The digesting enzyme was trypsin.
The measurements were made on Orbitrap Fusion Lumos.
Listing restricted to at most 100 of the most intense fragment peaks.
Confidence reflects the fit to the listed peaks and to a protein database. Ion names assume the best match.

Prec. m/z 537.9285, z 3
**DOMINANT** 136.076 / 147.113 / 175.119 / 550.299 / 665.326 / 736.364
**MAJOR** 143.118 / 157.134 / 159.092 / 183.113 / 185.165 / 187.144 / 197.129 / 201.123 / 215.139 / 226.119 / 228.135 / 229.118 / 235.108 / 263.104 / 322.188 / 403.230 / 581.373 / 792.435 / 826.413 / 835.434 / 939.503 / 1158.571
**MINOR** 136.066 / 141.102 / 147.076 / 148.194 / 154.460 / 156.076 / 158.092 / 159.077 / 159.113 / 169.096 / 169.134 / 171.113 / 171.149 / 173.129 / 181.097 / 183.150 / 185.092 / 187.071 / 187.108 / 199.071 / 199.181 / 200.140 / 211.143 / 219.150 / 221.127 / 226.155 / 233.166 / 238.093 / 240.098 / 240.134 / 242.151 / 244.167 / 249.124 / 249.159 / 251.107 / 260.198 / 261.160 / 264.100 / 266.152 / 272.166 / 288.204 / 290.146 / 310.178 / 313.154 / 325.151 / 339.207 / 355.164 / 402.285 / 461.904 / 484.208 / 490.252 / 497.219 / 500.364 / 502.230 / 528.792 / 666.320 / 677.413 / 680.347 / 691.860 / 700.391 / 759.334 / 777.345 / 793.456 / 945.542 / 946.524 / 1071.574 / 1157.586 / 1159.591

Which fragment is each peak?
y_1 +R (175.119), y_2 +D (290.146), y_3 +I (403.230), y_4 +F (550.299), y_5 +D (665.326), y_6 +A (736.364), y_7 +V (835.434), b_6 (777.345), y_1-NH3 (158.092), b_2-H2O (240.134), b_3-H2O (355.164), b_4-H2O (502.230), b_6-H2O (759.334)

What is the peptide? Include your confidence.
EKDFEQVADFIDR [0.99]